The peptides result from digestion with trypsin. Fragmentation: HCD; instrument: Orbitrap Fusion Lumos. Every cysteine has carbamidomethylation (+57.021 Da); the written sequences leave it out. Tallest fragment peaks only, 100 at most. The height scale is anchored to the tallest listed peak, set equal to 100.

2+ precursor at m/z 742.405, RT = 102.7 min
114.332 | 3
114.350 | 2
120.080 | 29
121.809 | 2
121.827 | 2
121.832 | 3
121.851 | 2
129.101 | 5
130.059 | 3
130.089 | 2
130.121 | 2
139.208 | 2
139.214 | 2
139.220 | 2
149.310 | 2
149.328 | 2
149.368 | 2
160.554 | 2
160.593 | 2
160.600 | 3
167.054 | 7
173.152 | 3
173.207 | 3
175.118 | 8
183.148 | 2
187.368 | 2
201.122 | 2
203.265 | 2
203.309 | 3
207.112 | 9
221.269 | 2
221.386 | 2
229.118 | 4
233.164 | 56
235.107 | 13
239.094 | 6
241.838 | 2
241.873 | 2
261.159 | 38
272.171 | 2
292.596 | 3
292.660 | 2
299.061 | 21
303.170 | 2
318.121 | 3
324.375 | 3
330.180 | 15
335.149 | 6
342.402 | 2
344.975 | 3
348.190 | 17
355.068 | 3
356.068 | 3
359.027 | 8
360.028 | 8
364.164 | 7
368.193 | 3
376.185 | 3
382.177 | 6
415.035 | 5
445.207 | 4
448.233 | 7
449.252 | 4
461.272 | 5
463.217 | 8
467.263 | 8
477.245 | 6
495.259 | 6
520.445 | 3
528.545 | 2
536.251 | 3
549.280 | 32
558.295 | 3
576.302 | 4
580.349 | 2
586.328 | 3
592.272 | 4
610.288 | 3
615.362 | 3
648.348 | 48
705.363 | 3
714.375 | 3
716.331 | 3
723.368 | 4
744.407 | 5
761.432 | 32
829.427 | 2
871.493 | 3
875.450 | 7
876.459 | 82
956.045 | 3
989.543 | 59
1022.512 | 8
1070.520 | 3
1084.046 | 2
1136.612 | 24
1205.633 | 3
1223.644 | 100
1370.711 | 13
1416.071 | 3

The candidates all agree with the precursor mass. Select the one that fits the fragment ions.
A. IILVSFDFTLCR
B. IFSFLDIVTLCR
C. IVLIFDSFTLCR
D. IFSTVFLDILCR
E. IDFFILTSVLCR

Candidate B, IFSFLDIVTLCR. In terms of matched b and y ions, the counts are 5 for A, 15 for B, 5 for C, 8 for D and 7 for E.

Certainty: very high
Ion assignments: y1 = 175.118, y2 = 335.149, y3 = 448.233, y4 = 549.280, y5 = 648.348, y6 = 761.432, y7 = 876.459, y8 = 989.543, y9 = 1136.612, y10 = 1223.644, y11 = 1370.711, b2 = 261.159, b3 = 348.190, b4 = 495.259, b6 = 723.368, y2-NH3 = 318.121, y6-NH3 = 744.407, y10-H2O = 1205.633, b3-H2O = 330.180, b4-H2O = 477.245, b6-H2O = 705.363, a2 = 233.164, a4 = 467.263, internal VT = 201.122, internal FS-CO = 207.112, internal LD = 229.118, internal FS = 235.107, internal FSF-H2O = 364.164, internal FLD = 376.185, internal FSF = 382.177, internal SFLD = 463.217, imm F = 120.080